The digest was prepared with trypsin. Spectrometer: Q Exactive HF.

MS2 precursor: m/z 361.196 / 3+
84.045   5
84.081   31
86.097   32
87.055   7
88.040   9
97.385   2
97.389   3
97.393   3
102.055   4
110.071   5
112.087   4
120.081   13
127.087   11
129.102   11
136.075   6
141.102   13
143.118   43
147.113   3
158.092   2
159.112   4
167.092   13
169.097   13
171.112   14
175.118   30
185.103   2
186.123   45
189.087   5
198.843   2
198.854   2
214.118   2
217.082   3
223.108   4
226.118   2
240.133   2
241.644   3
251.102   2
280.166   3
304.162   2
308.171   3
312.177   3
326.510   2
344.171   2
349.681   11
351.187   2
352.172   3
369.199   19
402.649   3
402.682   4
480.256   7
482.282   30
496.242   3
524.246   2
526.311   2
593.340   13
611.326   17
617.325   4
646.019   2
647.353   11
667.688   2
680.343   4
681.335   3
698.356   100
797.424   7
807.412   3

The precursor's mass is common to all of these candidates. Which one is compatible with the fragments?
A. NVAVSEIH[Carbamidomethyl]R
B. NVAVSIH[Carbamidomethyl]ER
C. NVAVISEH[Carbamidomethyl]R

NVAVSEIH[Carbamidomethyl]R, option A. Tally of matched b and y ions: 10 for A, 7 for B and 7 for C.

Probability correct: 90%
What each peak is: y(1) at 175.118, y(2) at 369.199, y(2)(2+) at 185.103, y(3) at 482.282, y(3)(2+) at 241.644, y(4) at 611.326, y(5) at 698.356, y(5)(2+) at 349.681, y(6) at 797.424, b(2) at 214.118, y(1)-NH3 at 158.092, y(2)-H2O at 351.187, y(2)-NH3 at 352.172, y(5)-H2O at 680.343, y(5)-NH3 at 681.335, a(1) at 87.055, a(2) at 186.123, VA-CO internal at 143.118, VA internal at 171.112, SE-CO internal at 189.087, SE internal at 217.082, IH[Carbamidomethyl] internal at 308.171, SEIH[Carbamidomethyl] internal at 524.246, imm E-H2O at 84.045, imm L/I at 86.097, imm E at 102.055, imm H at 110.071, imm R-NH3 at 112.087